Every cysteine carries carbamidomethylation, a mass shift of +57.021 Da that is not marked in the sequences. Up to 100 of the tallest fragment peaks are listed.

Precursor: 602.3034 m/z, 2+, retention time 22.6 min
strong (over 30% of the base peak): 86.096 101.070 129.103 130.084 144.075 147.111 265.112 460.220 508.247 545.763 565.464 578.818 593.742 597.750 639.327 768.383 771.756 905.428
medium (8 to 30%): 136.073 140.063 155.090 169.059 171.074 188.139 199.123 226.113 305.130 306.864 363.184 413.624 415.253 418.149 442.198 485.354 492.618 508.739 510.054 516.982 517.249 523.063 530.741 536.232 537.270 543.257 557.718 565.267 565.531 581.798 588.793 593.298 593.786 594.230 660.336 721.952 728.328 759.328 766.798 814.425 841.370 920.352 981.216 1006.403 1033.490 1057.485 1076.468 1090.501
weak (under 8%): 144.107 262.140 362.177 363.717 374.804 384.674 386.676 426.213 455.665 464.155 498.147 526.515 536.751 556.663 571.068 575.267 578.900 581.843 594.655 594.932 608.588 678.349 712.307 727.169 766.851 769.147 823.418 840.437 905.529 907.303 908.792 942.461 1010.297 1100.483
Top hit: IGQHELYTDK 99%
Elemental formula: C53H82N14O18 | Theoretical neutral mass: 1202.5932 Da | Cleavages seen: 9 of 9 | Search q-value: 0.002 | Protein: Copper-containing nitrite reductase (aniA, I3R6L2) | Species: Haloferax mediterranei | Observed mass: 1202.592 Da | Termini: one end was not made by the enzyme | Order not fixed by the main ion series: none
Fragment assignments:
y1-NH3 130.084
y7 905.428
y1 147.111
imm L/I 86.096
y6 768.383
y9(2+) 545.763
imm Q 101.070
y5 639.327
y4-H2O 508.247
y8-NH3(2+) 508.739
precursor-NH3(2+) 593.786
precursor-H2O(2+) 593.298
y8(2+) 517.249
imm Y 136.073
y3 363.184
a5 537.270
b5 565.267
b9 1057.485
b6-H2O 660.336
y8 1033.490
y9 1090.501
y9-H2O(2+) 536.751
b8 942.461
b6 678.349
b7-H2O 823.418
y2 262.140

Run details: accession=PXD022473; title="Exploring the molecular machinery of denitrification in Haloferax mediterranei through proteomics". The sample derives from Haloferax mediterranei ATCC 33500. Sample details: strain: R-4 (ATCC 33500); material: membrane fraction (detergent micelles); genotype: wild type; treatment: anaerobic with 50 mM nitrate (denitrifying); time: 6 days anaerobic incubation; medium: 20% salt water with 0.5% yeast extract; extract: Triton X-100 solubilised membrane proteins; method: reversed-phase peptide LC, positive ESI QTOF, Auto MS/MS. The protein sample was treated with trypsin for digestion. The data were collected using CID fragmentation.